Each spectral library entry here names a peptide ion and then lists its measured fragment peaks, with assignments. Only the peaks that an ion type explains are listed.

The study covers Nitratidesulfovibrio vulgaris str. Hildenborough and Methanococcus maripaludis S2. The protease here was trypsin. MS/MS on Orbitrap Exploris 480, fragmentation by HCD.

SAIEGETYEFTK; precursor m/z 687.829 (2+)
129.103 -> 7 (y1-H2O)
131.082 -> 22 (a2)
147.113 -> 7 (y1)
159.077 -> 25 (b2)
215.140 -> 17 (internal IE-CO)
243.135 -> 21 (internal IE)
244.168 -> 5 (a3)
248.162 -> 8 (y2)
272.162 -> 23 (b3)
288.120 -> 4 (internal GET)
394.162 -> 4 (internal ETY)
395.231 -> 19 (y3)
401.206 -> 6 (b4)
524.275 -> 15 (y4)
788.386 -> 26 (y6)
917.428 -> 12 (y7)
956.442 -> 6 (y8-H2O)
974.451 -> 100 (y8)
1085.484 -> 21 (y9-H2O)
1103.494 -> 88 (y9)
1216.578 -> 14 (y10)
Chance of being right: 99%

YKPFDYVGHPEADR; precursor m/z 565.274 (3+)
110.072 -> 12 (H immonium)
136.076 -> 23 (Y immonium)
175.120 -> 20 (y1)
292.167 -> 24 (b2)
294.142 -> 11 (y5++)
360.157 -> 30 (internal PFD)
468.220 -> 24 (y12+++)
522.251 -> 11 (y9++)
523.218 -> 21 (internal PFDY)
579.764 -> 21 (y10++)
587.286 -> 55 (y5)
653.300 -> 25 (y11++)
701.826 -> 100 (y12++)
724.340 -> 16 (y6)
781.362 -> 57 (y7)
880.430 -> 24 (y8)
1043.498 -> 13 (y9)
1158.516 -> 19 (y10)
Chance of being right: 99%

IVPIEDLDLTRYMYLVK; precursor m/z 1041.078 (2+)
129.103 -> 9 (y1-H2O)
130.087 -> 5 (y1-NH3)
136.076 -> 6 (Y immonium)
147.113 -> 12 (y1)
183.150 -> 10 (internal PI-CO)
185.165 -> 18 (a2)
211.145 -> 7 (internal PI)
213.160 -> 9 (b2)
246.182 -> 12 (y2)
340.188 -> 7 (internal PIE)
359.267 -> 6 (y3)
455.215 -> 9 (internal PIED)
522.330 -> 5 (y4)
683.324 -> 6 (internal PIEDLD)
926.490 -> 4 (y15-NH3++)
934.999 -> 75 (y15++)
935.499 -> 100 (y15++ 13C)
984.531 -> 5 (y16++)
985.032 -> 6 (y16++ 13C)
1186.671 -> 6 (y9)
1301.688 -> 5 (y10)
1722.888 -> 4 (b14)
1723.879 -> 5 (b14 13C)
1868.995 -> 5 (y15)
1869.990 -> 7 (y15 13C)
Chance of being right: 99%

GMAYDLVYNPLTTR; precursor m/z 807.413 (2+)
136.076 -> 28 (Y immonium)
161.075 -> 17 (a2)
189.070 -> 26 (b2)
260.106 -> 26 (b3)
350.135 -> 19 (internal AYD)
701.397 -> 39 (y6)
864.462 -> 100 (y7)
963.530 -> 62 (y8)
1076.616 -> 31 (y9)
1191.641 -> 39 (y10)
Chance of being right: 99%

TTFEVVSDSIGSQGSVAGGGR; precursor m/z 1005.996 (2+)
120.081 -> 12 (F immonium)
185.094 -> 6 (b2-H2O)
203.104 -> 5 (b2)
249.124 -> 6 (internal TF)
277.120 -> 21 (internal FE)
289.164 -> 5 (y3)
332.162 -> 19 (b3-H2O)
346.185 -> 26 (y4)
350.172 -> 7 (b3)
376.188 -> 20 (internal FEV)
378.166 -> 8 (internal TFE)
417.223 -> 31 (y5)
451.221 -> 7 (a4)
461.206 -> 13 (b4-H2O)
477.238 -> 7 (internal TFEV)
479.215 -> 48 (b4)
516.296 -> 7 (y6)
550.289 -> 11 (a5)
560.274 -> 25 (b5-H2O)
578.285 -> 41 (b5)
603.324 -> 7 (y7)
659.343 -> 11 (b6-H2O)
660.345 -> 31 (y8)
677.354 -> 18 (b6)
788.405 -> 15 (y9)
875.438 -> 25 (y10)
932.459 -> 100 (y11)
948.439 -> 9 (b9-H2O)
1045.543 -> 24 (y12)
1132.576 -> 37 (y13)
1247.604 -> 29 (y14)
1316.614 -> 7 (y15-H2O)
1317.622 -> 7 (y15-H2O 13C)
1334.636 -> 90 (y15)
1433.705 -> 51 (y16)
1532.770 -> 11 (y17)
Chance of being right: 99%

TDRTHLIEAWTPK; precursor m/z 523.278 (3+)
110.072 -> 20 (H immonium)
129.102 -> 47 (y1-H2O)
130.086 -> 14 (y1-NH3)
147.113 -> 29 (y1)
159.092 -> 20 (W immonium)
226.155 -> 14 (y2-H2O)
244.166 -> 67 (y2)
306.149 -> 38 (b5++)
345.214 -> 15 (y3)
362.691 -> 68 (b6++)
419.233 -> 20 (b7++)
483.754 -> 36 (b8++)
519.273 -> 32 (b9++)
602.327 -> 19 (y5)
611.291 -> 100 (b5)
662.839 -> 15 (b11++)
696.381 -> 12 (a6)
713.355 -> 13 (y6-H2O)
724.377 -> 46 (b6)
731.373 -> 58 (y6)
844.462 -> 33 (y7)
1037.535 -> 14 (b9)
Chance of being right: 90%